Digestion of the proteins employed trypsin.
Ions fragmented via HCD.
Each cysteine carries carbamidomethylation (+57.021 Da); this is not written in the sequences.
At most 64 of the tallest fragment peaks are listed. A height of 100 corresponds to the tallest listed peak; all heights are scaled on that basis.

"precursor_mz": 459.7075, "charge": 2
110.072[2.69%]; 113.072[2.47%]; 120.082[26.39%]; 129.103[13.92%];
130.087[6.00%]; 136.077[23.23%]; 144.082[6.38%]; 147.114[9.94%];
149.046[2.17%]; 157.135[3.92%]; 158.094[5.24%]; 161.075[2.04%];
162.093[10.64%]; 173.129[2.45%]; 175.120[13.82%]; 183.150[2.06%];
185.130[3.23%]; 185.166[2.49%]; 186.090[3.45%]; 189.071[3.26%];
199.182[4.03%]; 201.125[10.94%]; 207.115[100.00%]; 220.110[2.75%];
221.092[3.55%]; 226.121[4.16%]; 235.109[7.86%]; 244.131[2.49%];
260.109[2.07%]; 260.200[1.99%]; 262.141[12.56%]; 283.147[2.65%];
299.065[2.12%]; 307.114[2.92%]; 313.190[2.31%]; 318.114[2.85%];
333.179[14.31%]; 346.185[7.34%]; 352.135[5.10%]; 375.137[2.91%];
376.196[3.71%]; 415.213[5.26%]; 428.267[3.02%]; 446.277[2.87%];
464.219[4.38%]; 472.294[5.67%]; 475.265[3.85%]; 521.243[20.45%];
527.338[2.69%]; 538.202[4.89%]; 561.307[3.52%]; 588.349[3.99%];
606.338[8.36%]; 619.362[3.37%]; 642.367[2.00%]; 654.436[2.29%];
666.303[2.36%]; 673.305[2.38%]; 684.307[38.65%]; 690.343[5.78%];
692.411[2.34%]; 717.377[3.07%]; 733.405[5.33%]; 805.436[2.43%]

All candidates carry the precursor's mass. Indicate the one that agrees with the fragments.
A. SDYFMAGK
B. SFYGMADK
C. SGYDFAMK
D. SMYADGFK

B

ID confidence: secure, 99%
Peak assignments: {"120.08": "imm. F", "129.10": "y1-H2O", "130.09": "y1-NH3", "136.08": "imm. Y", "147.11": "y1", "161.08": "internal GM-CO", "189.07": "internal GM", "207.12": "a2", "221.09": "internal YG", "235.11": "b2", "244.13": "y2-H2O", "260.11": "internal GMA", "262.14": "y2", "318.11": "internal MAD", "333.18": "y3", "352.14": "internal YGM", "375.14": "internal GMAD", "464.22": "y4", "521.24": "y5", "666.30": "y6-H2O", "684.31": "y6"}